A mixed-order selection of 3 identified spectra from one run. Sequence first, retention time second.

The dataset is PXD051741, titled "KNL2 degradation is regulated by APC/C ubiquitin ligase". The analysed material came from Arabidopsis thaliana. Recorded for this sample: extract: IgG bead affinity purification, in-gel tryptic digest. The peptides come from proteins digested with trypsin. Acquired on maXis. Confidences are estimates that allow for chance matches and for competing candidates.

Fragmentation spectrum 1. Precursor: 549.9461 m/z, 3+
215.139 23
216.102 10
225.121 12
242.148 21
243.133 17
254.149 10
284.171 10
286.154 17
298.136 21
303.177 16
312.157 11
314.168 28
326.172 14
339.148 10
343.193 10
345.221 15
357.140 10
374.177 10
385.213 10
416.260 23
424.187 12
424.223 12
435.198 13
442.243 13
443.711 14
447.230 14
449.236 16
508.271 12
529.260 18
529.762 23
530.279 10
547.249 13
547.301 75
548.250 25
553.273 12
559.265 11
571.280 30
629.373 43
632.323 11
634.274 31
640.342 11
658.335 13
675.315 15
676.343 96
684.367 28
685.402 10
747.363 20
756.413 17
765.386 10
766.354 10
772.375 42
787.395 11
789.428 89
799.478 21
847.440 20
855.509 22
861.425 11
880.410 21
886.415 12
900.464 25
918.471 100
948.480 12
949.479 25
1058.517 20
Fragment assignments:
284.171,y2 +HK
385.213,y3 +T
442.243,y4 +G
571.280,y5 +E
684.367,y6 +L
847.440,y7 +Y
424.223,y7^2
948.480,y8 +T
243.133,b2 +EI
553.273,y5-H2O
1058.517,y9-H2O
529.762,y9-H2O^2
225.121,b2-H2O
215.139,a2
Best match: EIDTLQTYLEGTHK
ID confidence: very strong
RT (min): 44.8

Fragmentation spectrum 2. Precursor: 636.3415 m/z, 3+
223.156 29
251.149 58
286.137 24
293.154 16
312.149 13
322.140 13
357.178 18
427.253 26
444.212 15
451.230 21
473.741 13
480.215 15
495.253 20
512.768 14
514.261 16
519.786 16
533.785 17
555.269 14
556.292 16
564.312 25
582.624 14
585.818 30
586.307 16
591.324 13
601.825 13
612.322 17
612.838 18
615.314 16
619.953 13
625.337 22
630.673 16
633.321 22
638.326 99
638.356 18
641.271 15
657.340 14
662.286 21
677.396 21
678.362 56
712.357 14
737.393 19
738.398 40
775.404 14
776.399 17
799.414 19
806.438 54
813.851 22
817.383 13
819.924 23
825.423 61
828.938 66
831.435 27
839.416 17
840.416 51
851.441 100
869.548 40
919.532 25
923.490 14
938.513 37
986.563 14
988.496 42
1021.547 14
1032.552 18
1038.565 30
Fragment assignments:
638.326,y6
737.393,y7 +V
851.441,y8 +N
988.496,y9 +H
828.938,y15^2
251.149,b2 +HL
451.230,b4 +EA
564.312,b5 +L
677.396,b6 +I
806.438,b7 +E
919.532,b8 +L
585.818,b10^2 +HN
831.435,b15^2
819.924,y15-H2O^2
1038.565,b9-H2O
519.786,b9-H2O^2
223.156,a2
630.673,precursor-NH3^3
427.253,LEAL internal
Best match: HLEALIELHNVTGSFAR
ID confidence: very strong
RT (min): 48.4

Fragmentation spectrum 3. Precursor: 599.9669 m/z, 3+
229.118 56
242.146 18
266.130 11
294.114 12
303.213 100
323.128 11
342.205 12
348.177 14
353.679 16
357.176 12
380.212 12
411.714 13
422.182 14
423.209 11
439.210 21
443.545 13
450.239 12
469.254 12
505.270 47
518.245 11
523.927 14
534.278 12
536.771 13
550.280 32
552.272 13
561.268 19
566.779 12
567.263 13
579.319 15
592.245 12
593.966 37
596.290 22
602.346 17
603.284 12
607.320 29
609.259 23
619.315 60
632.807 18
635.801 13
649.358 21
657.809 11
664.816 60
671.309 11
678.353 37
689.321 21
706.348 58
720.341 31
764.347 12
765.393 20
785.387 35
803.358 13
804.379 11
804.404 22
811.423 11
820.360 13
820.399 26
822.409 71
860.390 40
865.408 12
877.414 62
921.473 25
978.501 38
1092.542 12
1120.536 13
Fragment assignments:
303.213,y2 +KR
505.270,y4 +SD
619.315,y5 +N
706.348,y6 +S
353.679,y6^2
820.399,y7 +N
877.414,y8 +G
439.210,y8^2
1120.536,y11 +SGV
596.290,y12^2 +A
664.816,y13^2 +H
785.387,y15^2 +LQ
523.927,y15^3
229.118,b2 +DL
342.205,b3 +L
607.320,b5 +QH
678.353,b6 +A
765.393,b7 +S
822.409,b8 +G
411.714,b8^2
921.473,b9 +V
978.501,b10 +G
1092.542,b11 +N
689.321,y6-NH3
803.358,y7-NH3
860.390,y8-NH3
720.341,y14-NH3^2
804.404,b8-H2O
593.966,precursor-H2O^3
Best match: DLLQHASGVGNSNSDKR
ID confidence: very strong
RT (min): 21.9